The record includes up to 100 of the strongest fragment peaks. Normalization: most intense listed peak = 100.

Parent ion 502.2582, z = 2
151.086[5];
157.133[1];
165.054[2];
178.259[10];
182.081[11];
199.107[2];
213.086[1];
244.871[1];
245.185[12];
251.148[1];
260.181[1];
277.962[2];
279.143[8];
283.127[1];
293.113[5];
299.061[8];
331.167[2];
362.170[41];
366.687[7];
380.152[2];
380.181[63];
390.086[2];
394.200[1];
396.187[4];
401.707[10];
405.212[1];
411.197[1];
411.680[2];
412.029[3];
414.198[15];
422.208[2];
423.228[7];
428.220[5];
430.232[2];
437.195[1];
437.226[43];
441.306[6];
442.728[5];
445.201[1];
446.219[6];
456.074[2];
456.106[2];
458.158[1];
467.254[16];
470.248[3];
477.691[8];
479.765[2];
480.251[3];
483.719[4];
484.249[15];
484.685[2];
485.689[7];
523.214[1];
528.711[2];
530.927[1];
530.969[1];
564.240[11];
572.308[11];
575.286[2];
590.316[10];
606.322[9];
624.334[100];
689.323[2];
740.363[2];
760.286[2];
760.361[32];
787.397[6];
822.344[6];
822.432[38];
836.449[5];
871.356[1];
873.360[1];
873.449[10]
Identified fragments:
ion	m/z
y1	182.081
b2	199.107
y2	283.127
y3-H2O	362.170
y3	380.181
b4-H2O	396.187
b4	414.198
y5-H2O	572.308
y5	590.316
b6-H2O	606.322
b6	624.334
y7-H2O	787.397
b8	822.432
Best match: TPSQPLPTY (very strong, 99%)
Modified residues: none
Error: -0.4 ppm
Explained intensity: 50%
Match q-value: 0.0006
Protein: E3 ubiquitin-protein ligase RNF213 (RNF213, Q63HN8)
Location: 1851-1859
Residues the ladder does not order: T1-P2, S3-Q4, P5-L6

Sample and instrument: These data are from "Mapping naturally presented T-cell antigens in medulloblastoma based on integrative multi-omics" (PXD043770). The sample was prepared from Homo sapiens. Conditions of this sample: material: brain tumor tissue; clinical group: medulloblastoma; extract: HLA class I immunoprecipitation (W6/32). The peptides were analyzed without enzymatic digestion. The peptide ions were fragmented by CID; the mass spectrometer was Orbitrap Fusion Lumos.